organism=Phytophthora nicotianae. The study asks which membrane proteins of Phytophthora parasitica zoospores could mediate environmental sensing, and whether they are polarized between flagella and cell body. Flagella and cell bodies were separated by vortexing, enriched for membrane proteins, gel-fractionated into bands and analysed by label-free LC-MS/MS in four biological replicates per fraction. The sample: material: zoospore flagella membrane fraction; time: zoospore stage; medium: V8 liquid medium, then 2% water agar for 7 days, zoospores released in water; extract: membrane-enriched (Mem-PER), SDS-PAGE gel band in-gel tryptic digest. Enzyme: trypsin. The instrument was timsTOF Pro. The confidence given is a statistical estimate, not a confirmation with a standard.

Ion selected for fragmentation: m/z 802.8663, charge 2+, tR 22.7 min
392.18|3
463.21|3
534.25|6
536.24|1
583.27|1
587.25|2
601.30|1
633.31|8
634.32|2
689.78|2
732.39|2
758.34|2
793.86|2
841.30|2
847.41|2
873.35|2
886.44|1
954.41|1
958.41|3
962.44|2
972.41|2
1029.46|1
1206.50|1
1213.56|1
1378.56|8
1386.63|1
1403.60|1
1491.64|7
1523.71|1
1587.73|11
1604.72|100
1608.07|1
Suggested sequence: LIGDDEDDVVAAGC[Carbamidomethyl]R
Match confidence: near certain
Other candidates: none close
Error: +2.0 ppm
Order taken from the database: G3-D4, D5-E6, G13-R15
Fragment ions: 1604.72 -> precursor; 1378.56 -> y13; 633.31 -> y6; 1491.64 -> y14; 534.25 -> y5; 463.21 -> y4; 392.18 -> y3; 873.35 -> b8; 847.41 -> y8; 793.86 -> precursor-H2O^2; 962.44 -> y9; 689.78 -> y13^2; 972.41 -> b9; 732.39 -> y7; 954.41 -> b9-H2O; 1206.50 -> y11; 1213.56 -> b12